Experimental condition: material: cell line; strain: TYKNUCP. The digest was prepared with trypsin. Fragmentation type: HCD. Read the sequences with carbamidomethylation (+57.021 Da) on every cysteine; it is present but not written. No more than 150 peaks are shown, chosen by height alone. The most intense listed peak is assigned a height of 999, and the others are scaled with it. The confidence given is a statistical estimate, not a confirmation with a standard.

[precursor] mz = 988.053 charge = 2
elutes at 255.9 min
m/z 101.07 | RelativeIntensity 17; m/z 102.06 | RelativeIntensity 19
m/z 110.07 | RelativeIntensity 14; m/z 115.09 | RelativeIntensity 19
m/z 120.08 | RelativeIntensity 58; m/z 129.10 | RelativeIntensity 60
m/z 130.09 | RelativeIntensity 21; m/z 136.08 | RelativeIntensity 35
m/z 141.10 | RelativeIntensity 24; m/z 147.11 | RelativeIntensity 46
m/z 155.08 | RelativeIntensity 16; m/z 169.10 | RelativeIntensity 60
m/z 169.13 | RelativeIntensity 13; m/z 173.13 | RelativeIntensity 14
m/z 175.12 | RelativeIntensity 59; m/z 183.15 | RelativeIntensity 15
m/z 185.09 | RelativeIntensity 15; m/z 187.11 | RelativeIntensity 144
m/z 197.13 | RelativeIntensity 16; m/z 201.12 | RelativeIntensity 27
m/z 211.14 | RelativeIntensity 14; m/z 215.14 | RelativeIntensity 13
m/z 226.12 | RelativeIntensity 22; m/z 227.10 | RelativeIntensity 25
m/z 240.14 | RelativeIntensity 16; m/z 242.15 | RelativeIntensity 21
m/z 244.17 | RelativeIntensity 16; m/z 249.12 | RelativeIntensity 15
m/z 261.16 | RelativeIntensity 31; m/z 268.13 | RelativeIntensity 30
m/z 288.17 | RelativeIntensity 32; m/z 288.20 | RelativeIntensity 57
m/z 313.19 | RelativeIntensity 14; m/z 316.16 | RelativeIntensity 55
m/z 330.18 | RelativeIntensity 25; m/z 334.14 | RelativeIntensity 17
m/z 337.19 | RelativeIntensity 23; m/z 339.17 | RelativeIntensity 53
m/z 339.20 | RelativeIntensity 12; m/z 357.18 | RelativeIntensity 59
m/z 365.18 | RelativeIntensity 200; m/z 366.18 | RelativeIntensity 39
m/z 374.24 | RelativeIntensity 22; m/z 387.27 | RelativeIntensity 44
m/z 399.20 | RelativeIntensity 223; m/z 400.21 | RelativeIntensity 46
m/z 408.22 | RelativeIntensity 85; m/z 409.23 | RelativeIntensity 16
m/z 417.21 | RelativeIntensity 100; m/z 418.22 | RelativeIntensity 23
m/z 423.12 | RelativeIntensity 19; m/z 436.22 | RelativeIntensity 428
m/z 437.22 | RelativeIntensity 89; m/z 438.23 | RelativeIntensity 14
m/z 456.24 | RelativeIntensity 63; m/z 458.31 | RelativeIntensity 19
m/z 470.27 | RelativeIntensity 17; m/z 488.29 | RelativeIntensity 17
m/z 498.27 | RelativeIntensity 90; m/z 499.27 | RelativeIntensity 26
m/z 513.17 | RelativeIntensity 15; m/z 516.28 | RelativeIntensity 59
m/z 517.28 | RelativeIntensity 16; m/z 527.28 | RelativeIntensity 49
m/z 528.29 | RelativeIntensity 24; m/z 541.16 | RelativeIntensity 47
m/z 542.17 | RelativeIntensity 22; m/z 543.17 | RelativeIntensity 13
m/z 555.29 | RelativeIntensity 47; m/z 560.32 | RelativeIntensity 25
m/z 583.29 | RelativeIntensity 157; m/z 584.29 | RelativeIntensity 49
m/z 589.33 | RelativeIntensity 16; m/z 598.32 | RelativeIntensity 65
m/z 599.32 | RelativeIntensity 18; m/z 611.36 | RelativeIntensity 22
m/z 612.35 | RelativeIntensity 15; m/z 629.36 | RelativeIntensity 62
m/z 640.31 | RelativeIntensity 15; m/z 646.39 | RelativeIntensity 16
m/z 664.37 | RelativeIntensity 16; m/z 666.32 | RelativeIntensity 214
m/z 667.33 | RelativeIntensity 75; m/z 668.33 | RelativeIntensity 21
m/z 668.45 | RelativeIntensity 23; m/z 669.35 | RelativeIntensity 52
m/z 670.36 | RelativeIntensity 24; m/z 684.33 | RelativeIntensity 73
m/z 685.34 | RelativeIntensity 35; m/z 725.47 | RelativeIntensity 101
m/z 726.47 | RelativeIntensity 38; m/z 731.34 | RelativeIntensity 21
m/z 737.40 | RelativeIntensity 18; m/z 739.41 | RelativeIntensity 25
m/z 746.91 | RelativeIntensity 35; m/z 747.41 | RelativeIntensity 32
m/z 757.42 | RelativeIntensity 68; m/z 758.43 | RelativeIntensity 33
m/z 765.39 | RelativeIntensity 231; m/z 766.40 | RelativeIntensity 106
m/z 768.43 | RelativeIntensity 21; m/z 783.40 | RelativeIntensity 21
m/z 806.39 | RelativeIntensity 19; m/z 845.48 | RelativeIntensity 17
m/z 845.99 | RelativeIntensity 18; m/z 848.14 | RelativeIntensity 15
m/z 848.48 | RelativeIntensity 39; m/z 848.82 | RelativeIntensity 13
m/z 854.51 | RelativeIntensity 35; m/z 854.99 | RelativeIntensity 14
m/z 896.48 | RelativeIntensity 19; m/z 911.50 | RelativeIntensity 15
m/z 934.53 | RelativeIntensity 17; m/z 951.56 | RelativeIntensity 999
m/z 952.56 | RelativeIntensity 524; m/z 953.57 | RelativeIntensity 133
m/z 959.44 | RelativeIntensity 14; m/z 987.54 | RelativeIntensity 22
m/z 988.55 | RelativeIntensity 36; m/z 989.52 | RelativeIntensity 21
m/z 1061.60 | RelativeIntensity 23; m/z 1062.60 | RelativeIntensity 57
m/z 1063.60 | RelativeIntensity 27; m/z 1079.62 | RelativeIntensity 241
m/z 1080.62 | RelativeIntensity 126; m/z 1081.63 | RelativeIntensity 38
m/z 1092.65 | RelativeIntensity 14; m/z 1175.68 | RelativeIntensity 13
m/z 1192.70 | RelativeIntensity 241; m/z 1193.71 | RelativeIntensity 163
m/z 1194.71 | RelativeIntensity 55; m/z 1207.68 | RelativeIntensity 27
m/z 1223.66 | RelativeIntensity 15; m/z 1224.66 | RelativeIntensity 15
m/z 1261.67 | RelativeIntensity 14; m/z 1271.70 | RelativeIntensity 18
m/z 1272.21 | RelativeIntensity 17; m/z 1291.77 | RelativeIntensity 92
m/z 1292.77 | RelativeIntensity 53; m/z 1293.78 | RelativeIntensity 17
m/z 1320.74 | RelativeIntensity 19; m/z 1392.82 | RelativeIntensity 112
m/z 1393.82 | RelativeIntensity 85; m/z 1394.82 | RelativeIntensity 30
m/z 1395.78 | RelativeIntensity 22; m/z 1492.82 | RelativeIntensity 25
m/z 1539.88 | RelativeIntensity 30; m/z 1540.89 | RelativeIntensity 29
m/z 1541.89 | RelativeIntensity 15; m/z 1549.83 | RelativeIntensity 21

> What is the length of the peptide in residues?
19 residues long.

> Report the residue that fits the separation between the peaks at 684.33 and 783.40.
Delta = 99.07; match: valine (V) (residue mass 99.07).

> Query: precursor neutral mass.
A neutral mass of 1974.091 Da follows from (m/z − 1.00728) × 2.

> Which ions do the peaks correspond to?
175.12 is y1 | 288.20 is y2 | 387.27 is y3 | 458.31 is y4 | 668.45 is y6 | 725.47 is y7 | 854.51 is y8 | 951.56 is y9 | 1079.62 is y10 | 1192.70 is y11 | 1291.77 is y12 | 646.39 is y12 2+ | 1392.82 is y13 | 1539.88 is y14 | 268.13 is b3 | 365.18 is b4 | 436.22 is b5 | 583.29 is b6 | 684.33 is b7 | 783.40 is b8 | 896.48 is b9 | 934.53 is y9-NH3 | 1061.60 is y10-H2O | 1062.60 is y10-NH3 | 1175.68 is y11-NH3 | 845.48 is y16-H2O 2+ | 666.32 is b7-H2O | 765.39 is b8-H2O | 240.14 is a3 | 337.19 is a4 | 408.22 is a5 | 555.29 is a6 | 141.10 is int. PA-CO | 155.08 is int. GP | 169.10 is int. PA | 169.13 is int. VP-CO | 173.13 is int. TV-CO | 183.15 is int. PL-CO | 197.13 is int. VP | 201.12 is int. TV | 211.14 is int. PL | 226.12 is int. QP | 227.10 is int. PE | 242.15 is int. LQ | 249.12 is int. FT | 316.16 is int. PAF | 339.20 is int. LQP | 417.21 is int. PAFT | 516.28 is int. PAFTV | 629.36 is int. PAFTVL | 101.07 is immonium Q | 102.06 is immonium E | 120.08 is immonium F | 366.18 is b4 isotope | 409.23 is a5 isotope | 418.22 is int. PAFT isotope | 437.22 is b5 isotope | 438.23 is b5 2nd isotope | 517.28 is int. PAFTV isotope | 584.29 is b6 isotope | 667.33 is b7-H2O isotope | 668.33 is b7-H2O 2nd isotope | 685.34 is b7 isotope | 726.47 is y7 isotope | 766.40 is b8-H2O isotope | 845.99 is y16-H2O 2+ isotope | 952.56 is y9 isotope | 953.57 is y9 2nd isotope | 1063.60 is y10-NH3 isotope | 1080.62 is y10 isotope | 1081.63 is y10 2nd isotope | 1193.71 is y11 isotope | 1194.71 is y11 2nd isotope | 1292.77 is y12 isotope | 1293.78 is y12 2nd isotope | 1393.82 is y13 isotope | 1394.82 is y13 2nd isotope | 1540.89 is y14 isotope | 1541.89 is y14 2nd isotope

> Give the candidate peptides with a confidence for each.
(-17.03)-QGVPAFTVLQPEGPLAVLR [near certain, 99%]